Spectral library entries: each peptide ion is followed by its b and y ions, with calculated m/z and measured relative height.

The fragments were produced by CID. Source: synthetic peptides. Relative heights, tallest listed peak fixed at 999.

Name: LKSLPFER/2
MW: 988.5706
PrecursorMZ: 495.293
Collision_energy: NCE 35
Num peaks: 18
175.119 21 y1+
242.186 196 b2+
270.181 1 b5++
304.162 8 y2+
329.218 55 b3+
331.187 3 y5++
343.715 7 b6++
408.237 17 b7++
438.751 184 y7++
442.302 88 b4+
451.230 46 y3+
539.355 3 b5+
548.283 293 y4+
661.367 134 y5+
686.424 4 b6+
748.399 999 y6+
815.466 18 b7+
876.494 13 y7+

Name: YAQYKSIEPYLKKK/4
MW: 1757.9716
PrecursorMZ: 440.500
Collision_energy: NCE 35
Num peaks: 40
138.108 3 y2++
147.113 80 y1+
172.800 48 y4+++
202.155 7 y3++
227.155 4 y5+++
235.108 266 b2+
258.697 14 y4++
259.506 1 y6+++
275.208 23 y2+
327.666 75 b5++
363.166 170 b3+
369.225 67 y9+++
371.182 28 b6++
388.755 483 y6++
403.303 55 y3+
411.924 55 y10+++
453.276 88 y7++
466.278 224 y11+++
492.245 104 b8++
508.964 447 y12+++
509.818 999 y8++
516.387 70 y4+
538.296 43 b13+++
540.772 69 b9++
553.334 250 y9++
617.382 50 y10++
622.303 33 b10++
654.325 42 b5+
679.450 29 y5+
698.914 164 y11++
741.357 29 b6+
762.943 6 y12++
776.503 93 y6+
854.441 13 b7+
905.545 4 y7+
983.483 18 b8+
1080.536 2 b9+
1105.662 3 y9+
1233.757 1 y10+
1243.599 1 b10+

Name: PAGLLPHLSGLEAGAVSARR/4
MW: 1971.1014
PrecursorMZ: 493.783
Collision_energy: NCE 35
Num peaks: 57
166.114 5 y2++
169.097 63 b2+
175.119 16 y1+
201.632 1 y3++
226.119 35 b3+
239.477 13 y7+++
245.148 3 y4++
263.156 1 y8+++
294.682 10 y5++
306.170 1 y9+++
330.201 161 y6++
331.220 13 y2+
339.203 43 b4+
343.703 368 b7++
343.865 368 y10+++
358.712 21 y7++
362.872 2 y11+++
391.883 2 y12+++
394.230 136 y8++
400.245 146 b8++
402.257 9 y3+
429.577 16 y13+++
443.761 75 b9++
452.287 82 b5+
458.752 33 y9++
472.272 59 b10++
489.289 5 y4+
507.615 660 y15+++
515.294 36 y10++
528.814 12 b11++
543.804 149 y11++
545.309 149 y16+++
549.340 115 b6+
583.004 28 y17+++
587.320 999 y12++
588.358 109 y5+
593.335 39 b12++
602.011 812 y18+++
625.690 802 y19+++
643.862 751 y13++
657.364 12 b14++
659.395 5 y6+
686.398 66 b7+
692.883 23 b15++
712.392 109 y14++
716.416 4 y7+
742.417 3 b16++
760.918 602 y15++
787.453 3 y8+
799.482 2 b8+
817.460 16 y16++
874.002 1 y17++
886.515 1 b9+
899.502 1 b19++
902.513 1 y18++
943.536 3 b10+
1056.620 1 b11+

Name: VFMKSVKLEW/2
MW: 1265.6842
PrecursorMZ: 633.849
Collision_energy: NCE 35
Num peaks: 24
205.097 201 y1+
247.144 460 b2+
297.159 10 b5++
334.140 74 y2+
378.185 117 b3+
381.213 13 y6++
445.261 132 y7++
447.224 82 y3+
467.283 38 b8++
506.280 121 b4+
510.781 782 y8++
531.804 889 b9++
575.319 364 y4+
584.315 716 y9++
593.312 151 b5+
674.387 367 y5+
692.380 299 b6+
761.419 999 y6+
820.475 181 b7+
889.514 581 y7+
933.559 380 b8+
1020.555 584 y8+
1062.602 463 b9+
1167.623 21 y9+

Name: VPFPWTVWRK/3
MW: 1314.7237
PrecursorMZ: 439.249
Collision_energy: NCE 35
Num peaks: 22
147.113 1 y1+
152.111 1 y2++
197.128 23 b2+
245.150 18 y3++
294.684 6 y4++
303.214 2 y2+
344.197 7 b3+
345.208 3 y5++
486.774 130 y7++
489.293 35 y3+
560.309 228 y8++
585.316 9 b9++
588.362 10 y4+
608.835 999 y9++
627.329 2 b5+
689.409 3 y5+
728.377 10 b6+
827.445 2 b7+
875.489 1 y6+
972.541 7 y7+
1013.524 1 b8+
1119.610 1 y8+